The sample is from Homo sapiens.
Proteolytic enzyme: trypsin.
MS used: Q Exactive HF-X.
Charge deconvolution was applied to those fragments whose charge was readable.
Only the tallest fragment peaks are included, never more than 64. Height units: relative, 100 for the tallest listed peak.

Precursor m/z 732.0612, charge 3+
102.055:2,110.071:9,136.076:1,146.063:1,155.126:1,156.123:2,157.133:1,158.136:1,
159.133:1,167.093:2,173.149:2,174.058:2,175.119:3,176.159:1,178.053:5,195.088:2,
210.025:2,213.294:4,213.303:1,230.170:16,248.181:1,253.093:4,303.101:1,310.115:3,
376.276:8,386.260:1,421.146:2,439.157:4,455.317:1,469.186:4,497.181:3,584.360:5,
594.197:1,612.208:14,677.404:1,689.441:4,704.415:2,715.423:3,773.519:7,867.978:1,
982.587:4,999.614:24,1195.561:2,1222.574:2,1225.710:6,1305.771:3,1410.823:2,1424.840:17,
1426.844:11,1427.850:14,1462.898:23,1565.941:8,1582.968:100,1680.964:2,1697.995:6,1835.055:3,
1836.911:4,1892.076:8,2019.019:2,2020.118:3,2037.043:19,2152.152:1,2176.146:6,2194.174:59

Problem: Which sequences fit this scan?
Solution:
* (ac)-MEGHDPK(tmt)EPEQLRK(tmt) (prob. 0.99)

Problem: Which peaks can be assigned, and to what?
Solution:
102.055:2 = Imm-E,110.071:9 = Imm-H,136.076:1 = none,146.063:1 = a1,155.126:1 = none,156.123:2 = none,157.133:1 = none,158.136:1 = none,
159.133:1 = none,167.093:2 = internal GH-CO,173.149:2 = none,174.058:2 = b1,175.119:3 = none,176.159:1 = none,178.053:5 = none,195.088:2 = internal GH,
210.025:2 = none,213.294:4 = none,213.303:1 = none,230.170:16 = tag ion,248.181:1 = none,253.093:4 = internal HD,303.101:1 = b2,310.115:3 = internal GHD,
376.276:8 = y1,386.260:1 = none,421.146:2 = none,439.157:4 = internal EGHD,455.317:1 = internal PK(tmt),469.186:4 = a4,497.181:3 = b4,584.360:5 = internal PK(tmt)E,
594.197:1 = b5-H2O,612.208:14 = b5,677.404:1 = none,689.441:4 = none,704.415:2 = none,715.423:3 = none,773.519:7 = y4,867.978:1 = none,
982.587:4 = y6-NH3,999.614:24 = y6,1195.561:2 = b8,1222.574:2 = none,1225.710:6 = none,1305.771:3 = none,1410.823:2 = none,1424.840:17 = none,
1426.844:11 = none,1427.850:14 = none,1462.898:23 = none,1565.941:8 = y9-NH3,1582.968:100 = y9,1680.964:2 = y10-NH3,1697.995:6 = y10,1835.055:3 = y11,
1836.911:4 = none,1892.076:8 = y12,2019.019:2 = none,2020.118:3 = none,2037.043:19 = none,2152.152:1 = none,2176.146:6 = none,2194.174:59 = precursor

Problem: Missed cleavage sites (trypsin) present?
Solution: It contains 2, located after K7 and R13.

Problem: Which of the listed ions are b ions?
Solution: b1, b2, b4, b5 and b8.